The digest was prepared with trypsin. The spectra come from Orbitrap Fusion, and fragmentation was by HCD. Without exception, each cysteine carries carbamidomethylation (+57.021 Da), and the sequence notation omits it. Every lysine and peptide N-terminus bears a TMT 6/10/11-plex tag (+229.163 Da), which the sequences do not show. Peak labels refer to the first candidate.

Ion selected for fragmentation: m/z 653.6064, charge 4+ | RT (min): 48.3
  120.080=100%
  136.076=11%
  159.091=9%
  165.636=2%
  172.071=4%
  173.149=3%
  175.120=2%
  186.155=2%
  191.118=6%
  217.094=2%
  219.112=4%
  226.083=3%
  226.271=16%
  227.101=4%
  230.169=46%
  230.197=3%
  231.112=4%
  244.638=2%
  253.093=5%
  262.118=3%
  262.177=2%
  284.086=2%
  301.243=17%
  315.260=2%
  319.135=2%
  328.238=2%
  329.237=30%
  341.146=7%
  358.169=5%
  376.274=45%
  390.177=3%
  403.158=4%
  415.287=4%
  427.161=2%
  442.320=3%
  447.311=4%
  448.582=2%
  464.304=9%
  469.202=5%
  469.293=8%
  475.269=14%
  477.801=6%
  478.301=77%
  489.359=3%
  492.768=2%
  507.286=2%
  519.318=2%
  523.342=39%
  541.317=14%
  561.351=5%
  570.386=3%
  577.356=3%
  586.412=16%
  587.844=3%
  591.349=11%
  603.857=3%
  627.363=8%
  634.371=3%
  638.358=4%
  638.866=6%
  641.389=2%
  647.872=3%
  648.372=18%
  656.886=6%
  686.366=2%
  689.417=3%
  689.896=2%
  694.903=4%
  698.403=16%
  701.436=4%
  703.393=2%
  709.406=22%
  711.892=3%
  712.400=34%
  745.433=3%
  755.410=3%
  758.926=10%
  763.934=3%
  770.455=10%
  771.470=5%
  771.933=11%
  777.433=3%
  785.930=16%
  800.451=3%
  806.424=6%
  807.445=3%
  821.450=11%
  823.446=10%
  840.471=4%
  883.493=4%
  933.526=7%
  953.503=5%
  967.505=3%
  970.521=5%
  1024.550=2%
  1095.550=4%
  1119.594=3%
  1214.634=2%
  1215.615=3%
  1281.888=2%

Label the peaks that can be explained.
120.080 is imm. F; 172.071 is int NG; 191.118 is int FA-CO; 219.112 is int FA; 227.101 is int PE; 230.169 is cleaved tag; 262.118 is int FN; 262.177 is y_2²⁺; 301.243 is a_1; 329.237 is b_1; 341.146 is int PEN; 376.274 is y_1; 390.177 is int NQF; 415.287 is int GK; 469.202 is int PENQ; 469.293 is b_5-H2O²⁺; 478.301 is b_5²⁺; 523.342 is y_2; 541.317 is b_3; 591.349 is b_7²⁺; 627.363 is int PDGK; 634.371 is y_3-H2O; 648.372 is b_8²⁺; 698.403 is int KPEN; 703.393 is b_9-H2O²⁺; 709.406 is y_4; 712.400 is b_9²⁺; 785.930 is b_10²⁺; 806.424 is y_5-NH3; 821.450 is b_11²⁺; 823.446 is y_5; 970.521 is y_6

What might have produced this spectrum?
1. VPDGKPENQFAFNGEFK: 0.99

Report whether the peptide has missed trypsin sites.
No missed sites.

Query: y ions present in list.
y1, y2, y4, y5 and y6.

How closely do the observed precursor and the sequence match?
Calc. m/z 653.6085, error -3.3 ppm.